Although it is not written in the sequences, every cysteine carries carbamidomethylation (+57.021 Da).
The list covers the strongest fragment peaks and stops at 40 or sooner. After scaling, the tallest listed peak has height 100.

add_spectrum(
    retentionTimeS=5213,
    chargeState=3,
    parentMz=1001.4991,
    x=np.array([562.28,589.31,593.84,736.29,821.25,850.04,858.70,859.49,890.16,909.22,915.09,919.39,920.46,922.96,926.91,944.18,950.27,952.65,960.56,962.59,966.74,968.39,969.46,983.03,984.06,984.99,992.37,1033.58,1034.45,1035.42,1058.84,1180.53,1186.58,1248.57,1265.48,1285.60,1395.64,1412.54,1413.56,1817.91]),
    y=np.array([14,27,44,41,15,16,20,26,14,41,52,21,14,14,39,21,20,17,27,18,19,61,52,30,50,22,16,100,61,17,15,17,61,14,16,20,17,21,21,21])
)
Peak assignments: 589.31 -> y5, 1186.58 -> y11, 593.84 -> y11++, 1285.60 -> y12, 968.39 -> y18++, 562.28 -> b6, 1180.53 -> b12, 859.49 -> b17++, 909.22 -> b18++
Suggested sequence: FGQSAAFVASTLMEYGGVPQSSTPESLLK
Estimated confidence: 90%
Also possible: none close
Intensity explained: 27%
Cleavages seen: 6 of 28
Residues whose order the peaks leave open: F1-A6, F7-T11, M13-G17, P19-P24, E25-K29

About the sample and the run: enzyme=trypsin. Acquired with CID fragmentation. Fragment m/z values are accurate only to about 0.5.